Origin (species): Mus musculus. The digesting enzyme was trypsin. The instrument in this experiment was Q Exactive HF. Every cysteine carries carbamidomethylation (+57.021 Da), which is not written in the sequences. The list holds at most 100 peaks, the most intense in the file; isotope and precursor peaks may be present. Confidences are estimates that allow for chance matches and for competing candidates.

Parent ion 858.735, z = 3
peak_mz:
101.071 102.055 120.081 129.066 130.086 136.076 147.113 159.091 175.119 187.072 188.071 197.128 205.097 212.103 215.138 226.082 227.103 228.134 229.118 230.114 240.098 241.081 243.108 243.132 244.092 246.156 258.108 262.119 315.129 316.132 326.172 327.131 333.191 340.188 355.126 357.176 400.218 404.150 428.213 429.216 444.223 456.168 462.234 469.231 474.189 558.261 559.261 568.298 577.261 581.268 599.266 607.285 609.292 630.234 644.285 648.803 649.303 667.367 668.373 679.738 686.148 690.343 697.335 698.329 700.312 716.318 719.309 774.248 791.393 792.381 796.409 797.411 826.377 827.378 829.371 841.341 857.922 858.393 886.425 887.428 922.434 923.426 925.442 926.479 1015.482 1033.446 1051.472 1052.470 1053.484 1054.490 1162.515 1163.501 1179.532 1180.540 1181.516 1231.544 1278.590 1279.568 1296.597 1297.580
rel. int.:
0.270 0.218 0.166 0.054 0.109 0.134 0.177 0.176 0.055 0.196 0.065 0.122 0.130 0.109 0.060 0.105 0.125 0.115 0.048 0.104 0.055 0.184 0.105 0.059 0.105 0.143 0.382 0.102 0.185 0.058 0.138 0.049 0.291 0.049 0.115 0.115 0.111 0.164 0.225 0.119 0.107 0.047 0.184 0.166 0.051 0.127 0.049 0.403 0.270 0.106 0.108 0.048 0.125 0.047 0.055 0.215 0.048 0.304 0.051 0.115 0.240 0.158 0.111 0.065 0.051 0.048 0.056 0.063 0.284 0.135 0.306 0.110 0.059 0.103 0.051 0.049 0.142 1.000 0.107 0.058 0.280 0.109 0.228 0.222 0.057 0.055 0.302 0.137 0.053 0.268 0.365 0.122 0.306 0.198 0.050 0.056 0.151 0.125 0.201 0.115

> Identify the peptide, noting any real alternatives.
VPELEVEEENQVQEMTLDEWK, probability 0.95

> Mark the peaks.
568.298 b5 | 258.108 int(QE) | 1162.515 y9-NH3 | 796.409 b7 | 1179.532 y9 | 667.367 b6 | 1051.472 y8 | 333.191 y2 | 791.393 y6 | 922.434 y7 | 101.071 imm Q | 577.261 y4 | 1054.490 b9 | 925.442 b8 | 102.055 imm E | 1296.597 b11 | 1180.540 y9 13C | 462.234 y3 | 147.113 y1 | 159.091 imm W | 469.231 int(PELE) | 690.343 y5 | 326.172 b3 | 1052.470 y8 13C | 227.103 int(PE) | 1279.568 b11-NH3 | 197.128 b2 | 228.134 int(QV) | 357.176 int(VQE) | 697.335 int(PELEVE) | 797.411 b7 13C | 130.086 y1-NH3 | 444.223 y3-H2O | 581.268 y9-H2O^2+ | 243.108 int(NQ) | 244.092 int(EN) | 226.082 int(EN-H2O) | 230.114 int(QE-CO) | 215.138 int(TL) | 243.132 int(EL) | 240.098 int(QE-H2O) | 668.373 b6 13C | 340.188 int(PEL) | 229.118 int(EV)

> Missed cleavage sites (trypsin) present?
There are none.